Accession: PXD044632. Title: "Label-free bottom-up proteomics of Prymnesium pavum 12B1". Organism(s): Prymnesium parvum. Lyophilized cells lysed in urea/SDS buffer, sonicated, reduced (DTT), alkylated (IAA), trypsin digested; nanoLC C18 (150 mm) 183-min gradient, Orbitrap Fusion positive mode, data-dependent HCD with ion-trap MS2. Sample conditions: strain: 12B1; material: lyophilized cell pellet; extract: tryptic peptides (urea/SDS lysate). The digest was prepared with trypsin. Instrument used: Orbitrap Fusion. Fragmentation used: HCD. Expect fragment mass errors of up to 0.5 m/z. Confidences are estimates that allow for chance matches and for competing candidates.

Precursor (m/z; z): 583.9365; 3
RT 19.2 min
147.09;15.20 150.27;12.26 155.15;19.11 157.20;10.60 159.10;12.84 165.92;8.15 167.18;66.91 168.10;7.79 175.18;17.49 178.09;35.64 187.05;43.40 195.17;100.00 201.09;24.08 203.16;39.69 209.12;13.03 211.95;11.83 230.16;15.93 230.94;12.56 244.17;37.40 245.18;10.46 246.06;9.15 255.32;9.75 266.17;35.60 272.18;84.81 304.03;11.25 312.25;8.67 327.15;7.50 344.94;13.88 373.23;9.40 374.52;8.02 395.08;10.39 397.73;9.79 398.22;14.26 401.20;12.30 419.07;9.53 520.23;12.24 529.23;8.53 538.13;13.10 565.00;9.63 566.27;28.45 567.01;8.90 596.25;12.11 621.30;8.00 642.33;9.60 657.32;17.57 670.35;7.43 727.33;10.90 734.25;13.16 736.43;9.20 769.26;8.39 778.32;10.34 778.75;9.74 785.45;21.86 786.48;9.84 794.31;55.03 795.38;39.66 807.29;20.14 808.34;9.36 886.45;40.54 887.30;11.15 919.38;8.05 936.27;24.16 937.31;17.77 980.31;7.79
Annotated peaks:
a2 167.18
y1 175.18
b2 195.17
b3 266.17
y2 272.18
y3 401.20
y4 529.23
y5 657.32
b7 727.33
y13++ 778.32
y6 785.45
y6 13C 786.48
y7 886.45
y7 13C 887.30
Peptide call: GHAEFNAHTQQQEPR
Confidence in the match: 99%
Formula: C73H108N26O25
Theoretical neutral mass: 1748.7979 Da
Species: Prymnesium parvum
Observed mass: 1748.788 Da